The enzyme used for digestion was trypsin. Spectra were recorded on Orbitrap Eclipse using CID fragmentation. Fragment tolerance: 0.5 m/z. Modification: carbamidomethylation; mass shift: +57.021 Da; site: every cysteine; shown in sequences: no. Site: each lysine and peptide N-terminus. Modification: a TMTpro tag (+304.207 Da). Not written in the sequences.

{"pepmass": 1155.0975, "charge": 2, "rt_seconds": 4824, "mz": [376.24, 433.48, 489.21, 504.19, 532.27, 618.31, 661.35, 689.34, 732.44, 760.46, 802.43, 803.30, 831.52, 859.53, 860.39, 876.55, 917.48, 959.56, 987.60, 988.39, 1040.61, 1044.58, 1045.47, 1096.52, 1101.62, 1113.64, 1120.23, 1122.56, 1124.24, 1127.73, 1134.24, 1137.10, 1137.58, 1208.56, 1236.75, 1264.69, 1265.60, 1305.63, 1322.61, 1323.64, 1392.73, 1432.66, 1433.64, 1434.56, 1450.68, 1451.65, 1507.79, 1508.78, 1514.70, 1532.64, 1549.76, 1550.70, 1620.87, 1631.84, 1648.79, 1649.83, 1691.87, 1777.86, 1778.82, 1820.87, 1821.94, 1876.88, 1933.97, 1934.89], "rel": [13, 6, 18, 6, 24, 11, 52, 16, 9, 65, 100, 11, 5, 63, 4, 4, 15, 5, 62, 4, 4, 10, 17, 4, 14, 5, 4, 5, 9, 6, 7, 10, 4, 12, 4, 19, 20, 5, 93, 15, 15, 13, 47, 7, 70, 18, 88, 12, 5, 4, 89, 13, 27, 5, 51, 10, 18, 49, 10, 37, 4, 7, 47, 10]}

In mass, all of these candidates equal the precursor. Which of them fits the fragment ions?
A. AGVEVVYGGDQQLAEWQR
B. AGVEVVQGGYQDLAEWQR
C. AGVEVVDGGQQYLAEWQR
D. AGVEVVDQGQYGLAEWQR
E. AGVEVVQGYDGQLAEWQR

AGVEVVQGGYQDLAEWQR, option B. Matching b and y ions: 21 for A, 30 for B, 20 for C, 20 for D and 24 for E.

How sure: 0.99
Fragment ions: y3 at 489.21, y4 at 618.31, y5 at 689.34, y6 at 802.43, y7 at 917.48, y8 at 1045.47, y9 at 1208.56, y10 at 1265.60, y11 at 1322.61, y12 at 1450.68, y13 at 1549.76, y14 at 1648.79, y15 at 1777.86, y16 at 1876.88, y17 at 1933.97, b1 at 376.24, b3 at 532.27, b4 at 661.35, b5 at 760.46, b6 at 859.53, b7 at 987.60, b8 at 1044.58, b9 at 1101.62, b10 at 1264.69, b11 at 1392.73, b12 at 1507.79, b13 at 1620.87, b14 at 1691.87, b15 at 1820.87, y11-NH3 at 1305.63, y12-H2O at 1432.66, y12-NH3 at 1433.64, y13-NH3 at 1532.64, y14-NH3 at 1631.84, a5 at 732.44, a6 at 831.52, a7 at 959.56, a10 at 1236.75, y6 13C at 803.30, b6 13C at 860.39, y11 13C at 1323.64, y12-NH3 13C at 1434.56, y12 13C at 1451.65, b12 13C at 1508.78, y13 13C at 1550.70, y14 13C at 1649.83, y15 13C at 1778.82, b15 13C at 1821.94, y17 13C at 1934.89